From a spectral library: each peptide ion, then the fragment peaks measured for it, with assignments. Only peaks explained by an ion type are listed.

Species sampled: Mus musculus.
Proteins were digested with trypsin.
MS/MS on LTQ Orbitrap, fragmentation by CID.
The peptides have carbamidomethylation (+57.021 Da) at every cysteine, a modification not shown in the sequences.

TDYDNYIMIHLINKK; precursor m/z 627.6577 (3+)
189.087 [1] a2
217.081 [4] b2
477.160 [1] b4-H2O
498.803 [3] y8++
555.345 [3] y9++
555.631 [2] y13+++
555.965 [3] y13+++ isotope
636.877 [1] y10++
693.898 [7] y11++
694.399 [7] y11++ isotope
751.411 [9] y12++
751.913 [13] y12++ isotope
823.937 [4] y13-H2O++
824.438 [5] y13-H2O++ isotope
832.942 [60] y13++
833.442 [100] y13++ isotope
881.951 [2] y14-NH3++
890.455 [3] y14++
Confidence: 0.99